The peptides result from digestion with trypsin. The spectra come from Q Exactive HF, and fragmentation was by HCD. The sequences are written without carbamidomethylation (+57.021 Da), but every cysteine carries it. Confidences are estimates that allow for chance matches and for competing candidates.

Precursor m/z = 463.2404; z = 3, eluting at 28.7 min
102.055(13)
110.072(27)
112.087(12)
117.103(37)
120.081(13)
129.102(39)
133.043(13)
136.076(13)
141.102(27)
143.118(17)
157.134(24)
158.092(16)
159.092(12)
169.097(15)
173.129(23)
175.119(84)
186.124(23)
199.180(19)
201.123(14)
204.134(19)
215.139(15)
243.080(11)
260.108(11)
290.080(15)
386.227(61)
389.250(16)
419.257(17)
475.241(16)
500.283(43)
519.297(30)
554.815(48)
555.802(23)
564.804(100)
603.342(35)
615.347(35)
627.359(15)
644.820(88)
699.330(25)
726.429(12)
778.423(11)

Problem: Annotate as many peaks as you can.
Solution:
y(1) +R 175.119
y(3) +TL 389.250
y(5) +PE 615.347
y(6)(2+) +R 386.227
y(8)(2+) +LD 500.283
y(9)(2+) +E 564.804
y(10)(2+) +C 644.820
b(2) +VC 260.108
y(1)-NH3 158.092
y(3)-H2O(2+) 186.124
y(9)-H2O(2+) 555.802
internal TL 215.139
internal CE 290.080
immonium E 102.055
immonium R-NH3 112.087
immonium C(cam) 133.043

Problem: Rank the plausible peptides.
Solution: VCELDRPETLR, probability 0.99

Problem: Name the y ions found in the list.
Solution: y1, y3, y5, y6, y8, y9 and y10.

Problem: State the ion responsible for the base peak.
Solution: m/z 564.804 is identified as y(9)(2+), representing the last 9 residues (ELDRPETLR), charge 2+.